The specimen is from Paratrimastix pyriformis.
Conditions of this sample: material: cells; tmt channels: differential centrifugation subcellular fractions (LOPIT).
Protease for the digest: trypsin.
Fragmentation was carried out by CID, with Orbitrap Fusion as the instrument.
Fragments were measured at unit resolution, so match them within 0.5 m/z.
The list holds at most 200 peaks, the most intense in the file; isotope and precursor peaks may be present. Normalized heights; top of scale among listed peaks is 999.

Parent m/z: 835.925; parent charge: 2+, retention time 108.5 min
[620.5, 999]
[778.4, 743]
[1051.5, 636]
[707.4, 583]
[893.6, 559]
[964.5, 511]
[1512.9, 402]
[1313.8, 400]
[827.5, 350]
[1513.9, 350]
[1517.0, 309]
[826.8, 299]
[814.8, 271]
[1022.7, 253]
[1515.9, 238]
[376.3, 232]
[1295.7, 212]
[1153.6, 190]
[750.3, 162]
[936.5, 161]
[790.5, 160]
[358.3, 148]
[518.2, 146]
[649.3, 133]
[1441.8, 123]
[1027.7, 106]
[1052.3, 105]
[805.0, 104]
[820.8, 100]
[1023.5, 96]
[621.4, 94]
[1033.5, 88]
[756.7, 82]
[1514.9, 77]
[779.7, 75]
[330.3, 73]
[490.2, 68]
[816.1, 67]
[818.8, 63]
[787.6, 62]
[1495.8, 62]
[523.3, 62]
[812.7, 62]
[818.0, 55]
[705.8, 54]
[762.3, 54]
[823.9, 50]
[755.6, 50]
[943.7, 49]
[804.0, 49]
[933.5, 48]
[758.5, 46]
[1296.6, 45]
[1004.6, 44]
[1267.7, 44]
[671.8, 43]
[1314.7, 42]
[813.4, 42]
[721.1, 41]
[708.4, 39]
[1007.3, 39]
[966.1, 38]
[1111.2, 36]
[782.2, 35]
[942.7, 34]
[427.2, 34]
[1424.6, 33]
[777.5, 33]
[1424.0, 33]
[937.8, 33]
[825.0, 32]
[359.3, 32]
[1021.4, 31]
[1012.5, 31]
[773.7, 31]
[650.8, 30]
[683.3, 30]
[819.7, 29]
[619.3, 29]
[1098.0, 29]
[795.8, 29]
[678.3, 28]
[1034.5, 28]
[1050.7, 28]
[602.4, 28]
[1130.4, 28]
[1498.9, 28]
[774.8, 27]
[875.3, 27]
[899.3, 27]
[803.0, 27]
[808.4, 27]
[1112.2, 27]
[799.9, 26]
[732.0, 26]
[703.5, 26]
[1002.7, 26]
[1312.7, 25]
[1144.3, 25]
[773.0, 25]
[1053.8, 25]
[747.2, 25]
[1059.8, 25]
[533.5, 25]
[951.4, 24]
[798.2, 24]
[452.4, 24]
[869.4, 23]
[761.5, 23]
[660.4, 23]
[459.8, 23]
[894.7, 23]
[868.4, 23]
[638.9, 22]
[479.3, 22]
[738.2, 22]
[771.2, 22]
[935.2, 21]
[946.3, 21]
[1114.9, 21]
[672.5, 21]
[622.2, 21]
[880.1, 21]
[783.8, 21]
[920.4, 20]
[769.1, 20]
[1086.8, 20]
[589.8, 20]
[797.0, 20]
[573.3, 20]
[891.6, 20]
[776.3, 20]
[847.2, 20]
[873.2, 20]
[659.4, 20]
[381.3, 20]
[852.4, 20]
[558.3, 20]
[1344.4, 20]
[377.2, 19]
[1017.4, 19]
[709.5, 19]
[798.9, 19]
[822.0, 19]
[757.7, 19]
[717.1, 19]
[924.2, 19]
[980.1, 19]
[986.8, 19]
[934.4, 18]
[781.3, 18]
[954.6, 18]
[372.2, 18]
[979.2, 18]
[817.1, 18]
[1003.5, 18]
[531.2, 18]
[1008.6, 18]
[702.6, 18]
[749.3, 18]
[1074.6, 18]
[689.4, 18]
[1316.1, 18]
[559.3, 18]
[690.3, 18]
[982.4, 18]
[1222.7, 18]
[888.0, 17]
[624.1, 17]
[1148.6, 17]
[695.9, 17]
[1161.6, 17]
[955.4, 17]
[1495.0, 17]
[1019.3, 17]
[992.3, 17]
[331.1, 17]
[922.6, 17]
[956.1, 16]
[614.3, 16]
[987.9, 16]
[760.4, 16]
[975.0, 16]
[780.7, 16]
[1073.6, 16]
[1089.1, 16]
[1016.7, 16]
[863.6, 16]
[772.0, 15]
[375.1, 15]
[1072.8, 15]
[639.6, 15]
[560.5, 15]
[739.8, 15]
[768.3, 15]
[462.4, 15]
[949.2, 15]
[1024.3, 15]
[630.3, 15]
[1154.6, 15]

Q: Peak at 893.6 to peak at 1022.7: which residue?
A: They sit 129.1 apart, and that matches glutamate (E) (residue mass 129.0).

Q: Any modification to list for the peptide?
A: Yes. Reportable: a TMT 6/10/11-plex tag on the N-terminus, carbamidomethylation on C2 and a TMT 6/10/11-plex tag on K9.

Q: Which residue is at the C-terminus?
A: K, that is, lysine.

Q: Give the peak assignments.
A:
mz,ion
376.3,y1 +K[TMT6plex]
523.3,y2 +F
620.5,y3 +P
707.4,y4 +S
893.6,y5 +W
1022.7,y6 +E
1153.6,y7 +M
1313.8,y8 +C[Carbamidomethyl]
358.3,b1 +[TMT6plex]-Q
518.2,b2 +C[Carbamidomethyl]
649.3,b3 +M
778.4,b4 +E
964.5,b5 +W
1051.5,b6 +S
1004.6,y6-H2O
1033.5,b6-H2O
330.3,a1
490.2,a2
936.5,a5
1295.7,b8 or y8-H2O
826.8,precursor-H2O^2
377.2,y1+i
708.4,y4+i
894.7,y5+i
1023.5,y6+i
1052.3,b6+i
1154.6,y7+i
1314.7,y8+i

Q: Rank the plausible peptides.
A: [TMT6plex]-QC[Carbamidomethyl]MEWSPFK[TMT6plex]
Confidence: 0.99
Lower-ranked matches: none found

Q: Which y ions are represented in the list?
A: y1, y2, y3, y4, y5, y6, y7 and y8.

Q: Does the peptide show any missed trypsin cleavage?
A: No missed sites.